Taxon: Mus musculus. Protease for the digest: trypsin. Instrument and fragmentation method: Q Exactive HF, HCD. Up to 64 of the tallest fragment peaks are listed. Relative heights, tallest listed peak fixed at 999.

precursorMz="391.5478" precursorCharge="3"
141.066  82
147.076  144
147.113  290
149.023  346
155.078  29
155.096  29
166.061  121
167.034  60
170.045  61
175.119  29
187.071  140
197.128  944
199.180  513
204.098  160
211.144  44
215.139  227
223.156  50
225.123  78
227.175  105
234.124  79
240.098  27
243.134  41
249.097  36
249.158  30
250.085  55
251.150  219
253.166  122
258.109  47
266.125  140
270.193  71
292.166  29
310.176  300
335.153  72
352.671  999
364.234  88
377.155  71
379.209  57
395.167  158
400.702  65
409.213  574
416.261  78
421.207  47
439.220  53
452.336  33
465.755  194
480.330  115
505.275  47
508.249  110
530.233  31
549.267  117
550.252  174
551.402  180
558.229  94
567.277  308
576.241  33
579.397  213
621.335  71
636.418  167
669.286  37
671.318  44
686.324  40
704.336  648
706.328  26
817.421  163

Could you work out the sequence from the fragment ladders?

The precursor at m/z 391.5478, charge 3+, has a neutral mass of 1171.622 Da.

y ions, from the C-terminus, starting at water plus a proton (19.018):
y1 147.113: +128.095 = K
y2 310.176: +163.063 = Y
y3 439.220: +129.044 = E
y4 567.277: +128.057 = Q
y5 704.336: +137.059 = H
y6 817.421: +113.085 = L/I
Whole peptide (MH+) minus the last y ion: 355.21 = an unread stretch

So far the sequence reads <gap 355.21>LHQEYK, with masses in place of the unread parts. L is written for L/I.

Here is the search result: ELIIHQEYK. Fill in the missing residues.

355.21: ELI, 355.211 by calculation
Whole peptide: calculated 1171.624 Da, measured 1171.622.

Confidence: 99%
Annotation: y1 = 147.11, y2 = 310.18, y3 = 439.22, y4 = 567.28, y5 = 704.34, y5²⁺ = 352.67, y6 = 817.42, y6²⁺ = 409.21, y7²⁺ = 465.76, b2 = 243.13, y2-H2O = 292.17, y2-NH3²⁺ = 147.08, y3-H2O = 421.21, y4-H2O = 549.27, y4-NH3 = 550.25, y5-H2O = 686.32, y6-NH3²⁺ = 400.70, b2-H2O = 225.12, a2 = 215.14, int LI-CO = 199.18, int IH-CO = 223.16, int LI = 227.18, int QE-H2O = 240.10, int IH = 251.15, int QE = 258.11, int HQ = 266.13, int IIH = 364.23, int HQE-H2O = 377.16, int IHQ = 379.21, int HQE = 395.17, int IHQE = 508.25, int HQEY = 558.23